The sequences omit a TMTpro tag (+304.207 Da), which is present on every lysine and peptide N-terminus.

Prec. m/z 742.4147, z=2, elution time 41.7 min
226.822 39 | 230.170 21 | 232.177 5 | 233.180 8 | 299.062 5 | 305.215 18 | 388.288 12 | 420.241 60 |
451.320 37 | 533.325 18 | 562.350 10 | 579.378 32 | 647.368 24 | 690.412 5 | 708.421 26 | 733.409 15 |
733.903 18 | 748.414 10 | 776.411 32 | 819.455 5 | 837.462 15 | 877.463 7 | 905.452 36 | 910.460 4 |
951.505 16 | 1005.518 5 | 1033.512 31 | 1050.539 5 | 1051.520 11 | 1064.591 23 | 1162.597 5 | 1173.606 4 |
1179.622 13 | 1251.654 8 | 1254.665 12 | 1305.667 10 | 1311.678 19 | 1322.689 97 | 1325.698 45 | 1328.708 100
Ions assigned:
305.215	cleaved tag
420.241	b1
451.320	y1
533.325	b2
562.350	y2-NH3
579.378	y2
647.368	b3
690.412	y3-H2O
708.421	y3
733.409	p-H2O++
733.903	p-NH3++
748.414	a4
776.411	b4
819.455	y4-H2O
837.462	y4
877.463	a5
905.452	b5
951.505	y5
1005.518	a6
1033.512	b6
1064.591	y6
Possible identities:
1. DLNEEQK: 99%
Modifications: only the fixed ones
Molecular formula: C51[13C]14H108N12[15N]4O22
Monoisotopic mass: 1482.8175 Da
Precursor mass error: -1.8 ppm
Explained intensity: 51%
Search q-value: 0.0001
From protein: Type I restriction enzyme endonuclease subunit (hsdR, Q6MH63)
Location: 539-545
Organism: Bdellovibrio bacteriovorus
Observed mass: 1482.815 Da
Residues whose order the peaks leave open: none

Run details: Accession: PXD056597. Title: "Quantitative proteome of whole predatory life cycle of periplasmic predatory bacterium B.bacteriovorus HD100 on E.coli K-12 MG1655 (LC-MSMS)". Species sampled: Bdellovibrio bacteriovorus HD100. Sample conditions: strain: HD100 and K-12 MG1655; material: cell pellet; genotype: wild type; medium: Ca/HEPES buffer. Proteolytic enzyme: trypsin. Analysis was carried out on Orbitrap Fusion Lumos.